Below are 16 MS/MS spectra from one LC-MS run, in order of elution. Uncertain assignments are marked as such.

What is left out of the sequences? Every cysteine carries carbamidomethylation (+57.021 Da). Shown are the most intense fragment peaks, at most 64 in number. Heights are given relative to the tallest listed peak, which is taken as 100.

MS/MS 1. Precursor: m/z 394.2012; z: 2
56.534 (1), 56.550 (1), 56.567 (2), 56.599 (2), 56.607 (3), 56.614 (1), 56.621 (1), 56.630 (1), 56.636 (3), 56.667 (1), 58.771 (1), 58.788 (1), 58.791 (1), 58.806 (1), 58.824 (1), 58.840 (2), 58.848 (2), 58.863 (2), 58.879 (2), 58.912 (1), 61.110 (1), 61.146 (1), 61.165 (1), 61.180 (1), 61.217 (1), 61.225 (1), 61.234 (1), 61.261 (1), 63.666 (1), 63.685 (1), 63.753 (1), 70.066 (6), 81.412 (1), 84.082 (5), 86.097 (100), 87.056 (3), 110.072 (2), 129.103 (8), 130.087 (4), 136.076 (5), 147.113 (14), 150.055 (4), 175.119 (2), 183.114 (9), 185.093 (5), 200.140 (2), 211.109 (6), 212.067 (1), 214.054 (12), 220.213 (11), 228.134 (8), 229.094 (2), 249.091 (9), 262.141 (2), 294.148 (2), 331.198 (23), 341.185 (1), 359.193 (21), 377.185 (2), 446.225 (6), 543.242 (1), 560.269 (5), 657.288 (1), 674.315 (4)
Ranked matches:
- LNNSPDK (99%)
Monoisotopic mass: 786.3872 Da; Share of listed intensity explained: 62%
What each peak is:
- immonium L/I, 86.097
- y3+, 359.193
- y1+, 147.113
- b2+, 228.134
- y1-H2O+, 129.103
- b2-NH3+, 211.109
- y4+, 446.225
- immonium P, 70.066
- immonium K-NH3, 84.082
- int(SP), 185.093
- y5+, 560.269
- y1-NH3+, 130.087
- y6+, 674.315
- immonium N, 87.056
- int(NN), 229.094
- a2+, 200.140
- y2+, 262.141
- y6-NH3+, 657.288
- y3-H2O+, 341.185
- y5-NH3+, 543.242

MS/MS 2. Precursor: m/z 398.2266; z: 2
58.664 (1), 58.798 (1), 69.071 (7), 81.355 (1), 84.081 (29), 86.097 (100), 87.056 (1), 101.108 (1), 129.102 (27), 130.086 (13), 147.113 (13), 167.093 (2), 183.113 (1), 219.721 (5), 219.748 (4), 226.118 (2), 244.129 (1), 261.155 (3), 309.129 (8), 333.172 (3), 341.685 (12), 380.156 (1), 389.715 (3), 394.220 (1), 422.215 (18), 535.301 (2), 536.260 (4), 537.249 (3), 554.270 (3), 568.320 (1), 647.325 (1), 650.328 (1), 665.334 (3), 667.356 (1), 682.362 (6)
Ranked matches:
- KAHTPNK (80%)
- other (20%)
What each peak is:
- immonium K-NH3, 84.081
- y1-H2O+, 129.102
- y1+, 147.113
- y1-NH3+, 130.086
- parent-NH3++, 389.715
- y2+, 261.155
- b5+, 535.301
- a1+, 101.108
- immonium N, 87.056
- y6-NH3+, 650.328
- y2-NH3+, 244.129
- b2-NH3+, 183.113
- y6+, 667.356

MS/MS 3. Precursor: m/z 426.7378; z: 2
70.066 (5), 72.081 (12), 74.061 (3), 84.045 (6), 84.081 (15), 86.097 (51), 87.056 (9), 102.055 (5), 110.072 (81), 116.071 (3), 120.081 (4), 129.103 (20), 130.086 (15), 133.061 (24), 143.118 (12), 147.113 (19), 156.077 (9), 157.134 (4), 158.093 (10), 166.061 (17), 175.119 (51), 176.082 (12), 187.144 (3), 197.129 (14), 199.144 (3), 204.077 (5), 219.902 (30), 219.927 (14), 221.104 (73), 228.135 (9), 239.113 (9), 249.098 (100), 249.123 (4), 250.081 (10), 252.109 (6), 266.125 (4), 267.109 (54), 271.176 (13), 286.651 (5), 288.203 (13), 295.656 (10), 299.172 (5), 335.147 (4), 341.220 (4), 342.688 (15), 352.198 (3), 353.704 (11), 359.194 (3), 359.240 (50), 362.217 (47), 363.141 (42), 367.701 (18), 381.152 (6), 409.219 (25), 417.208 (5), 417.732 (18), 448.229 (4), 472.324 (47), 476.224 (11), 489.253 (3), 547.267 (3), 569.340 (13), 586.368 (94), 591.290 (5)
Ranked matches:
- EHNLALR (99%)
Monoisotopic mass: 851.4613 Da; Share of listed intensity explained: 64%
What each peak is:
- b2-H2O+, 249.098
- y5+, 586.368
- immonium H, 110.072
- b2+, 267.109
- immonium L/I, 86.097
- y1+, 175.119
- y3+, 359.240
- y6++, 362.217
- y4+, 472.324
- b3-H2O+, 363.141
- parent-H2O++, 417.732
- y2-NH3+, 271.176
- y2+, 288.203
- y5-NH3+, 569.340
- y6-NH3++, 353.704
- b4-H2O+, 476.224
- y1-NH3+, 158.093
- a2+, 239.113
- int(NL), 228.135
- immonium N, 87.056
- b3+, 381.152
- immonium E-H2O, 84.045
- int(HN), 252.109
- int(NLA), 299.172
- a1+, 102.055
- b5-H2O+, 547.267

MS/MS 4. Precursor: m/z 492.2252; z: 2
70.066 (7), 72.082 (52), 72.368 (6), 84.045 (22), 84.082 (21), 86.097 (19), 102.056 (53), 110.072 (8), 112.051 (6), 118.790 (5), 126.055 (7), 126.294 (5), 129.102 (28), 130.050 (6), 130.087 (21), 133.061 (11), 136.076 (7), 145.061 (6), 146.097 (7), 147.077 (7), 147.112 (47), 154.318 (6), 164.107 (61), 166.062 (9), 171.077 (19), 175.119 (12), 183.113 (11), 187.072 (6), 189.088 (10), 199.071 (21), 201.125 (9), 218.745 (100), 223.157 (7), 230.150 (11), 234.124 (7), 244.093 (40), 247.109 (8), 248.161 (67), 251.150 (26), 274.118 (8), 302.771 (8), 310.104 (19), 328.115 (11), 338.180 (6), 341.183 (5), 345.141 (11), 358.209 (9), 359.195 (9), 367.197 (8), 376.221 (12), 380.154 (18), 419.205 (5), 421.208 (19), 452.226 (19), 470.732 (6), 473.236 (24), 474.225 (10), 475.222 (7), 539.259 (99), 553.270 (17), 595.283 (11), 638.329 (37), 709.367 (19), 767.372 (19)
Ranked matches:
- ESEVSNYR (99%)
Monoisotopic mass: 982.4356 Da; Share of listed intensity explained: 31%
What each peak is:
- y4+, 539.259
- a1+, 102.056
- immonium V, 72.082
- y5+, 638.329
- immonium E-H2O, 84.045
- b2-H2O+, 199.071
- y6+, 767.372
- y3+, 452.226
- y1+, 175.119
- b3-H2O+, 328.115
- a2+, 189.088
- immonium Y, 136.076
- y2+, 338.180

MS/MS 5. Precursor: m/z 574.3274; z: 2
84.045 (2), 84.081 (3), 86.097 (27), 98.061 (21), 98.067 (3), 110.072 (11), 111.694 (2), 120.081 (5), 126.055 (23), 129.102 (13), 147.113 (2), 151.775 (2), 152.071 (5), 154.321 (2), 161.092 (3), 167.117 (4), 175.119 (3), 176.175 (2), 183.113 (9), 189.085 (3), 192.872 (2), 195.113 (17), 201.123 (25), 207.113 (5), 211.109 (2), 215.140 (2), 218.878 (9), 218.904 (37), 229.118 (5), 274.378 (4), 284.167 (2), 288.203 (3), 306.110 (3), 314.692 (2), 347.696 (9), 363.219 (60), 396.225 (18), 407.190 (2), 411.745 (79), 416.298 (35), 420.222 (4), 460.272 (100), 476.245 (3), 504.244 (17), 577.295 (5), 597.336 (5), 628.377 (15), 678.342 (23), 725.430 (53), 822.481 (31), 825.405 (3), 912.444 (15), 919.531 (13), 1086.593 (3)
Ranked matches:
- EVPPPPDLRK (99%)
Monoisotopic mass: 1146.6397 Da; Share of listed intensity explained: 67%
What each peak is:
- y8++, 460.272
- y7++, 411.745
- y6++, 363.219
- y6+, 725.430
- y3+, 416.298
- y7+, 822.481
- immonium L/I, 86.097
- a2+, 201.123
- int(PP), 195.113
- int(PPPPD), 504.244
- y5+, 628.377
- y8+, 919.531
- y1-H2O+, 129.102
- b2+, 229.118
- int(PP-CO), 167.117
- immonium K-NH3, 84.081
- y5++, 314.692
- int(PPPD), 407.190
- b2-H2O+, 211.109
- immonium E-H2O, 84.045
- y1+, 147.113

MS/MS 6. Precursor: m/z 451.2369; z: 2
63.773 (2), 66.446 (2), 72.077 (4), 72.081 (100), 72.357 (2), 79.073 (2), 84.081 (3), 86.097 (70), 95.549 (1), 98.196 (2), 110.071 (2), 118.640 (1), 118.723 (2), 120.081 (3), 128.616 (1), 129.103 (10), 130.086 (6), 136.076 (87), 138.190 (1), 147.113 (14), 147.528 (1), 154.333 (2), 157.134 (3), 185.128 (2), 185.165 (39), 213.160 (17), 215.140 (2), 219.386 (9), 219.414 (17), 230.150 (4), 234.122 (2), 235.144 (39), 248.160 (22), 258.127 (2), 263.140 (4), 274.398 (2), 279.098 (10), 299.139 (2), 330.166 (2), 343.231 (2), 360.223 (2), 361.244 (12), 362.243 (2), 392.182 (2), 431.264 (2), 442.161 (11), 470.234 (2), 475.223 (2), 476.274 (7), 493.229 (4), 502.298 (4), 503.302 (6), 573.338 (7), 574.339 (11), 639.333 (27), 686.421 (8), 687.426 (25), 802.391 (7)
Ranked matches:
- VYYDLTK (99%)
Monoisotopic mass: 900.4593 Da; Share of listed intensity explained: 69%
What each peak is:
- immonium V, 72.081
- immonium Y, 136.076
- immonium L/I, 86.097
- a2+, 235.144
- y5+, 639.333
- y2+, 248.160
- y1+, 147.113
- y3+, 361.244
- int(YYD), 442.161
- y1-H2O+, 129.103
- int(YD), 279.098
- y4+, 476.274
- y6+, 802.391
- y1-NH3+, 130.086
- int(YDLT), 493.229
- y2-H2O+, 230.150
- b2+, 263.140
- immonium K-NH3, 84.081
- int(YDL), 392.182
- int(LT), 215.140
- int(DLT), 330.166
- y3-H2O+, 343.231
Apparently also in the isolation window: IVLAAAGGVK (2+), giving b2+ 213.160, y4+ 360.223, y5+ 431.264, y6+ 502.298, y7+ 573.338, y8+ 686.421

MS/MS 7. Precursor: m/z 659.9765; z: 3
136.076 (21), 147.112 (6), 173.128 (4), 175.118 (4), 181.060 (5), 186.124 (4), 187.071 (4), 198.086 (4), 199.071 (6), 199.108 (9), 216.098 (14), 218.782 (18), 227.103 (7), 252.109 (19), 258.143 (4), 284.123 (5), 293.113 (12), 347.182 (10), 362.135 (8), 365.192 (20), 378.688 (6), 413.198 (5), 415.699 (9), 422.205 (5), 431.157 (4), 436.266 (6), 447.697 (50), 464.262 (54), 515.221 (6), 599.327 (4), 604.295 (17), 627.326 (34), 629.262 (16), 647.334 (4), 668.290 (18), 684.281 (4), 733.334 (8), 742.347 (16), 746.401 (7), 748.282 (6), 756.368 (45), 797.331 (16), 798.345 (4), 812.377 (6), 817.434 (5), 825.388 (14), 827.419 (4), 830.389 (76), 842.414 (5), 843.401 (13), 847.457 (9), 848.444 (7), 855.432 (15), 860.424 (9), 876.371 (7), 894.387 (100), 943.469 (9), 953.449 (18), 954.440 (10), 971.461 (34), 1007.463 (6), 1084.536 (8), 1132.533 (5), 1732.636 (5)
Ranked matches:
- HNIVYESQLPEGM[Oxidation]TSEK (99%)
Monoisotopic mass: 1976.9150 Da; Share of listed intensity explained: 80%
What each peak is:
- y8+, 894.387
- y8-CH4SO+, 830.389
- b4+, 464.262
- y8++, 447.697
- b6+, 756.368
- b8+, 971.461
- b5+, 627.326
- immonium Y, 136.076
- b3+, 365.192
- b2+, 252.109
- b8-H2O+, 953.449
- y6+, 668.290
- y6-CH4SO+, 604.295
- y7+, 797.331
- b7-H2O+, 825.388
- int(SQ), 216.098
- b7+, 843.401
- int(YE), 293.113
- b3-H2O+, 347.182
- b8-NH3+, 954.440
- int(PE-CO), 199.108
- y8-CH4SO++, 415.699
- a8+, 943.469
- y7-CH4SO+, 733.334
- b9+, 1084.536
- y8-H2O+, 876.371
- int(PE), 227.103
- y9+, 1007.463
- b6++, 378.688
- y1+, 147.112
- a4+, 436.266
- b7++, 422.205
- int(PEG), 284.123
- b7-H2O++, 413.198
- a5+, 599.327
- int(SQ-H2O), 198.086
- y2-H2O+, 258.143
- int(PEGM[Oxidation]), 431.157
- int(EG), 187.071

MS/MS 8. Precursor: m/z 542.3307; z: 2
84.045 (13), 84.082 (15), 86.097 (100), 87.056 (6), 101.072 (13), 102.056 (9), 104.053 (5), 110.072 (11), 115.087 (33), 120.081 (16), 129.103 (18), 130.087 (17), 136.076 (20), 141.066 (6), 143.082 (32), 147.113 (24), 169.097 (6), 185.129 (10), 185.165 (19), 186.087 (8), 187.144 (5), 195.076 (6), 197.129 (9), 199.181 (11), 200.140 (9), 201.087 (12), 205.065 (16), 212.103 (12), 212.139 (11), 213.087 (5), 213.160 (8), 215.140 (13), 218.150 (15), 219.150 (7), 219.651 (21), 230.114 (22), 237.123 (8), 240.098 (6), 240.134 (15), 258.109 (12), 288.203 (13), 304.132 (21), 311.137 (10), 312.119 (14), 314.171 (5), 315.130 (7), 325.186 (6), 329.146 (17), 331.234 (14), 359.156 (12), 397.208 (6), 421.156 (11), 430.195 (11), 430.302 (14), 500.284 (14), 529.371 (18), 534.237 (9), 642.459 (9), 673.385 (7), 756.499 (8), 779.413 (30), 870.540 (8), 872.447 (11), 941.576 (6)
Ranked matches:
- AAANNLVVLAK (99%)
Monoisotopic mass: 1082.6448 Da; Share of listed intensity explained: 40%
What each peak is:
- immonium L/I, 86.097
- a2+, 115.087
- b2+, 143.082
- y1+, 147.113
- y5+, 529.371
- y1-H2O+, 129.103
- y1-NH3+, 130.087
- immonium K-NH3, 84.082
- y2+, 218.150
- y3+, 331.234
- y4+, 430.302
- b4-NH3+, 311.137
- y2-H2O+, 200.140
- y6+, 642.459
- y7+, 756.499
- y8+, 870.540
- y9+, 941.576
- immonium N, 87.056

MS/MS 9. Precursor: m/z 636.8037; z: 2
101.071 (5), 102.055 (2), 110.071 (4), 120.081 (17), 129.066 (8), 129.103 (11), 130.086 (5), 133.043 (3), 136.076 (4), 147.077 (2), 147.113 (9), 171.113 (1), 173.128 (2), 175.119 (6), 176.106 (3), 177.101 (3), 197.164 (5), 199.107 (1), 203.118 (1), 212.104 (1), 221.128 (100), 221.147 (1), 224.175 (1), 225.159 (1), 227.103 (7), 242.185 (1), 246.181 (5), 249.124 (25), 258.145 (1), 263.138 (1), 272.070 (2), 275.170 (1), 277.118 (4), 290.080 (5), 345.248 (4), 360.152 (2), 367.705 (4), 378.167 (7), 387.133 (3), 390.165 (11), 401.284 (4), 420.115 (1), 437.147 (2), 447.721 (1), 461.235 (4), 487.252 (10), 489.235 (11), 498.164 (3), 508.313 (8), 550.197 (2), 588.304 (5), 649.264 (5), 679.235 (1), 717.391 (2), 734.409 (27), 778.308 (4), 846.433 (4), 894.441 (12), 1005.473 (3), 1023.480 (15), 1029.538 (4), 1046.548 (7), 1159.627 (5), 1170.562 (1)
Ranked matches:
- TFECPEYVVK picked at isotope +1 (90%)
Monoisotopic mass: 1270.5904 Da; Share of listed intensity explained: 76%
What each peak is:
- a2+, 221.128
- y6+, 734.409
- b2+, 249.124
- immonium F, 120.081
- y8+, 1023.480
- y7+, 894.441
- y1-H2O+, 129.103
- int(PEY), 390.165
- int(PEYV), 489.235
- y1+, 147.113
- y4+, 508.313
- int(PE), 227.103
- b3+, 378.167
- int(EC), 290.080
- y2+, 246.181
- y1-NH3+, 130.086
- int(PEYVV), 588.304
- y3+, 345.248
- int(FE), 277.118
- y6++, 367.705
- immonium Y, 136.076
- int(ECP), 387.133
- immonium C(cam), 133.043
- y8-H2O+, 1005.473
- int(CPEY), 550.197
- int(EC-H2O), 272.070
- y6-NH3+, 717.391
- b3-H2O+, 360.152
- immonium E, 102.055
- int(FEC), 437.147
- int(PE-CO), 199.107
- int(YV), 263.138
- y9+, 1170.562
- y7++, 447.721

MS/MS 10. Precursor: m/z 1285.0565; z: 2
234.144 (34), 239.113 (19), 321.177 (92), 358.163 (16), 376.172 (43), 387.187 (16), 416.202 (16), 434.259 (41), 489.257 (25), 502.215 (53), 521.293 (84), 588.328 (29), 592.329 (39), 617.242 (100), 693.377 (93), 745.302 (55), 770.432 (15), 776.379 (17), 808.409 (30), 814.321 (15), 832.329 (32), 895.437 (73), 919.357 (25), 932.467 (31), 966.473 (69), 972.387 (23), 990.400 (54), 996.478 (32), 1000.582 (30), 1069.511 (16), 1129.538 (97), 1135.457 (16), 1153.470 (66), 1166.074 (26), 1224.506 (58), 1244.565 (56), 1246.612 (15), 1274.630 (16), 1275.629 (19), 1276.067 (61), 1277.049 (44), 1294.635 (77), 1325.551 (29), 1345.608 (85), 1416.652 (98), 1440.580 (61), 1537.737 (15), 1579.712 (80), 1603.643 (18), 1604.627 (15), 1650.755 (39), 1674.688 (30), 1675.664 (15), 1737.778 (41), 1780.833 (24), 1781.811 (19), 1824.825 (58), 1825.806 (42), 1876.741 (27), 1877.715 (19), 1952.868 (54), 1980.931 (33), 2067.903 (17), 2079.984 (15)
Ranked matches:
- KEEDDGASSAYATDYASDTASLSSK (99%)
Monoisotopic mass: 2568.0987 Da; Share of listed intensity explained: 71%
What each peak is:
- b5+, 617.242
- y14+, 1416.652
- y11+, 1129.538
- y7+, 693.377
- y3+, 321.177
- y13+, 1345.608
- y5+, 521.293
- y15+, 1579.712
- y9+, 895.437
- y10+, 966.473
- b11+, 1153.470
- b14+, 1440.580
- y18+, 1824.825
- b12+, 1224.506
- y12+, 1244.565
- b7+, 745.302
- b10+, 990.400
- y20+, 1952.868
- b4+, 502.215
- y17+, 1737.778
- y4+, 434.259
- y6+, 592.329
- y16+, 1650.755
- y2+, 234.144
- b8+, 832.329
- y8+, 808.409
- b16+, 1674.688
- b13+, 1325.551
- b18+, 1876.741
- b9+, 919.357
- b10-H2O+, 972.387
- b15+, 1603.643
- y21+, 2067.903
- b11-H2O+, 1135.457
- b3+, 387.187
- b8-H2O+, 814.321

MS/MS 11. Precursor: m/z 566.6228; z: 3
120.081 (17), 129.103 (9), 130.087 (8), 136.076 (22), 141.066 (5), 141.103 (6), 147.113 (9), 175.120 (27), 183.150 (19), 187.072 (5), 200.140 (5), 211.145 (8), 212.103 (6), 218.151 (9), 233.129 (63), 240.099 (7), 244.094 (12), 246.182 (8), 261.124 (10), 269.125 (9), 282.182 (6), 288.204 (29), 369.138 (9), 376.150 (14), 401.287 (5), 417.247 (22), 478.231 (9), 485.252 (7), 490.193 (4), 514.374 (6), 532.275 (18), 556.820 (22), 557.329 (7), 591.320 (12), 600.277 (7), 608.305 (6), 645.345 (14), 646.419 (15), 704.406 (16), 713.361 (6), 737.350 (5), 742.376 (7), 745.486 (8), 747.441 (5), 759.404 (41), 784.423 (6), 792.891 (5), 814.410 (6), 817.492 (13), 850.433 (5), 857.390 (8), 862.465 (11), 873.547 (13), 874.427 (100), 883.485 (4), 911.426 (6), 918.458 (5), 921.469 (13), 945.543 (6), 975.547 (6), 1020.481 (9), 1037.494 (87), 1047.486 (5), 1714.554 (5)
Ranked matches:
- IGSSGFEHVFVYEVK (90%)
Monoisotopic mass: 1696.8461 Da; Share of listed intensity explained: 10%
What each peak is:
- immonium Y, 136.076
- immonium F, 120.081
- y1-H2O+, 129.103
- y1+, 147.113
- y1-NH3+, 130.087
- y2+, 246.182
- y6+, 784.423
- y14++, 792.891
- y7+, 883.485
Apparently also in the isolation window: ADGALLLMEAK (2+), giving b2+ 187.072, y2+ 218.151, b3+ 244.094, y4+ 478.231, y5+ 591.320, y6+ 704.406, y9+ 945.543

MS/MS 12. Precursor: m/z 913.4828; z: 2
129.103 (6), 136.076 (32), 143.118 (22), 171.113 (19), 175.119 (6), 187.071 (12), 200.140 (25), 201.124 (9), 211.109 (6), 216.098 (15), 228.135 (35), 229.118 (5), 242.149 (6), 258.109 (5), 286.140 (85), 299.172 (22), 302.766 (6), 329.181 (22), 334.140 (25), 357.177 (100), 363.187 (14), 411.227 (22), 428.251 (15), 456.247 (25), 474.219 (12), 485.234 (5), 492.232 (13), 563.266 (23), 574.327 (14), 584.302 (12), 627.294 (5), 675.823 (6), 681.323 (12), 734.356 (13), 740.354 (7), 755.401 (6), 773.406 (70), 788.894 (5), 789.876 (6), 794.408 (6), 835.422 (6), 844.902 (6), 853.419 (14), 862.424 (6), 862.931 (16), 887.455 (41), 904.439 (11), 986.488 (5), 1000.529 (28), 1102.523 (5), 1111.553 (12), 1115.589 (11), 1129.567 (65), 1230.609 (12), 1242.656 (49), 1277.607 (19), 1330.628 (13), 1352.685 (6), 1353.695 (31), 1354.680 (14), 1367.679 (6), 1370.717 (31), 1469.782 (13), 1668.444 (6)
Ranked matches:
- AVDAVQIEINPLAETDK (99%)
Monoisotopic mass: 1824.9469 Da; Share of listed intensity explained: 67%
What each peak is:
- b4+, 357.177
- b3+, 286.140
- y7+, 773.406
- y10+, 1129.567
- y11+, 1242.656
- int(VQ), 228.135
- y12+, 1370.717
- y12-NH3+, 1353.695
- y9+, 1000.529
- b5+, 456.247
- int(VQ-CO), 200.140
- y5+, 563.266
- int(AVQ), 299.172
- int(PLAE), 411.227
- a4+, 329.181
- a2+, 143.118
- b2+, 171.113
- a5+, 428.251
- y3+, 363.187
- y4+, 492.232
- y13+, 1469.782
- y4-H2O+, 474.219
- b6+, 584.302
- y10-H2O+, 1111.553
- int(DA), 187.071
- y1-H2O+, 129.103
- int(QI), 242.149
- int(PLAETD), 627.294

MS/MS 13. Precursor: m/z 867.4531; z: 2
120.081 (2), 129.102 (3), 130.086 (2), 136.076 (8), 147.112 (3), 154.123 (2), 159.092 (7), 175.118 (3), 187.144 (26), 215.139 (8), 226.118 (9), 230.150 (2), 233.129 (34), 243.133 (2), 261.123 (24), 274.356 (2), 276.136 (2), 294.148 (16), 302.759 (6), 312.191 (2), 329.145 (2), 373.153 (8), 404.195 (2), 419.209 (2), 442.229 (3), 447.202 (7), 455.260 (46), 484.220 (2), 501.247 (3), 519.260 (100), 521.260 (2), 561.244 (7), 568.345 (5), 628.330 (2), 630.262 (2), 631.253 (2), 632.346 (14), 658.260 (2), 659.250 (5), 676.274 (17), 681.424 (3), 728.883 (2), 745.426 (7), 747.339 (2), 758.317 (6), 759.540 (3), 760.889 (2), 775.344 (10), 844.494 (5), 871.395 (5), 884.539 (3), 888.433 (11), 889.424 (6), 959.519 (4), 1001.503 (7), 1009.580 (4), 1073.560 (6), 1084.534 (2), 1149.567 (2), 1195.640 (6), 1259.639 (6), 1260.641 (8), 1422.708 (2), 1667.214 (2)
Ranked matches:
- TLPYWNDVIIPQM[Oxidation]K (99%)
Monoisotopic mass: 1732.8858 Da; Share of listed intensity explained: 82%
What each peak is:
- y4+, 519.260
- y4-CH4SO+, 455.260
- int(PY-CO), 233.129
- a2+, 187.144
- int(PY), 261.123
- int(PYWND), 676.274
- y2+, 294.148
- y5+, 632.346
- int(PYWNDV), 775.344
- int(PQ), 226.118
- immonium Y, 136.076
- int(PQM[Oxidation]), 373.153
- b2+, 215.139
- y10+ M+1, 1260.641
- immonium W, 159.092
- y6+, 745.426
- int(PYW), 447.202
- int(PYWN), 561.244
- y10+, 1259.639
- y10-CH4SO+, 1195.640
- y9+, 1073.560
- y5-CH4SO+, 568.345
- y7+, 844.494
- y8+, 959.519
- y6-CH4SO+, 681.424
- y4-H2O+, 501.247
- int(NDVI), 442.229
- y1-H2O+, 129.102
- y1+, 147.112
- y2-CH4SO+, 230.150
- int(NDV), 329.145
- y1-NH3+, 130.086
- b9-H2O+, 1084.534
- y2-H2O+, 276.136
- y3-H2O+, 404.195
- b3+, 312.191
- y11+, 1422.708

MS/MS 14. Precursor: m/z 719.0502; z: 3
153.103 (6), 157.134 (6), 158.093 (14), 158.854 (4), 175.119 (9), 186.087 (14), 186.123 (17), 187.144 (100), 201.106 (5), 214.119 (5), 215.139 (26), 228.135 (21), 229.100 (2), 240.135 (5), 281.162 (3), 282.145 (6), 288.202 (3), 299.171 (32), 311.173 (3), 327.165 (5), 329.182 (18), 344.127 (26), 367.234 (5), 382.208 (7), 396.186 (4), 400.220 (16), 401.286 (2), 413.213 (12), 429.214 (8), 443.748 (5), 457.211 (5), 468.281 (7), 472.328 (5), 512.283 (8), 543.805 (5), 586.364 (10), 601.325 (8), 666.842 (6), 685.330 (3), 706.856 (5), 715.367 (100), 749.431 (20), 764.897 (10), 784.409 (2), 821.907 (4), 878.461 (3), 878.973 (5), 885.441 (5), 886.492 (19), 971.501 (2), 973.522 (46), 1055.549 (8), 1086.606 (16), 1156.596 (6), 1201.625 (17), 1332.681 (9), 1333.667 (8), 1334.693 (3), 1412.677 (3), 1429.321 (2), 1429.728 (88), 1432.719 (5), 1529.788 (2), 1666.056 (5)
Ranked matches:
- TLNALNVPMDISHYNALLR (99%)
Monoisotopic mass: 2154.1256 Da; Share of listed intensity explained: 85%
What each peak is:
- a2+, 187.144
- y12++, 715.367
- y12+, 1429.728
- y8+, 973.522
- int(LNA), 299.171
- int(PMD), 344.127
- b2+, 215.139
- int(LN), 228.135
- y6+, 749.431
- y7+, 886.492
- b3+, 329.182
- int(NV-CO), 186.123
- y10+, 1201.625
- b4+, 400.220
- y9+, 1086.606
- y1-NH3+, 158.093
- int(NA), 186.087
- int(NALN), 413.213
- y5+, 586.364
- y13++, 764.897
- y11+, 1332.681
- y1+, 175.119
- y10++, 601.325
- b4-H2O+, 382.208
- y11++, 666.842
- y12-NH3++, 706.856
- int(NV), 214.119
- y9++, 543.805
- int(PMDI), 457.211
- int(PM-CO), 201.106
- y4+, 472.328
- y7++, 443.748
- y15++, 878.461
- y2+, 288.202
- b3-H2O+, 311.173
- int(PM), 229.100
- y3+, 401.286

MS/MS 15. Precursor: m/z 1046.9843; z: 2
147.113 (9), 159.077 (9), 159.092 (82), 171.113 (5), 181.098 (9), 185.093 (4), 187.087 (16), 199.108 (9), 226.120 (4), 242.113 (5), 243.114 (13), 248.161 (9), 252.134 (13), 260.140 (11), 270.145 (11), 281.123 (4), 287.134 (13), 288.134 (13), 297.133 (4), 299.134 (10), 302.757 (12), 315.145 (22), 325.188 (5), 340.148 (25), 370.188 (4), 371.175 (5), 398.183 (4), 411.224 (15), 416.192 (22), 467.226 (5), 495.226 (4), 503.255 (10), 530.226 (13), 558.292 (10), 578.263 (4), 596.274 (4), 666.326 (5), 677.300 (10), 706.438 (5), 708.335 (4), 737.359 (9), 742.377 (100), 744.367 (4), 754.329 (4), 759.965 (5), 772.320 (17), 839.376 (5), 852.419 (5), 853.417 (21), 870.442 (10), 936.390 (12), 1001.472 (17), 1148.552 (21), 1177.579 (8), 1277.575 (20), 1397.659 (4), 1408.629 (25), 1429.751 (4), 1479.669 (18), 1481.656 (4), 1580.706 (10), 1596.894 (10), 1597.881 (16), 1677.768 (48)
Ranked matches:
- GAWTPTAMEFMQPSFYTK (99%)
Monoisotopic mass: 2091.9434 Da; Share of listed intensity explained: 70%
What each peak is:
- y6+, 742.377
- immonium W, 159.092
- y14+, 1677.768
- y11+, 1408.629
- b4+, 416.192
- b3+, 315.145
- y9+, 1148.552
- y7-NH3+, 853.417
- y10+, 1277.575
- y12+, 1479.669
- y8+, 1001.472
- y3+, 411.224
- int(WT), 288.134
- int(PTA-H2O), 252.134
- int(PTAME), 530.226
- int(PTA), 270.145
- int(WT-CO), 260.140
- y13+, 1580.706
- int(PTAMEF), 677.300
- y4+, 558.292
- y7+, 870.442
- y2+, 248.161
- int(TP), 199.108
- y1+, 147.113
- int(TP-H2O), 181.098
- y7-H2O+, 852.419
- int(TP-CO), 171.113
- y14++, 839.376
- b6-H2O+, 596.274
- int(PS), 185.093
- b3-H2O+, 297.133
- b5-H2O+, 495.226
- b4-H2O+, 398.183
- int(QP), 226.120

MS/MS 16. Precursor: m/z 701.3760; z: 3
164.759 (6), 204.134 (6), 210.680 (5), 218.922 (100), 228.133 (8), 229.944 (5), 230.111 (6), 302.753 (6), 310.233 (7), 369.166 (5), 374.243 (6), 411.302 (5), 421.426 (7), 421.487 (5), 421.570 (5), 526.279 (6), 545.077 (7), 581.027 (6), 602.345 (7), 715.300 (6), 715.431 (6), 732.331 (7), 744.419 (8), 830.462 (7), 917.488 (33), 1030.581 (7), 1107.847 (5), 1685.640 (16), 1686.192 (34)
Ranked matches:
- DFNNQILNIISDIDINIK (90%)
Monoisotopic mass: 2101.1055 Da; Share of listed intensity explained: 23%
What each peak is:
- y8+, 917.488
- y7+, 830.462
- y5+, 602.345
- b6+, 732.331
- y9+, 1030.581
- y6+, 715.431
- b6-NH3+, 715.300
- y3+, 374.243

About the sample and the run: Taxonomy: Drosophila melanogaster. Recorded for this sample: material: flight muscle. The sample was digested using trypsin. Acquisition details: instrument Q Exactive HF, fragmentation HCD.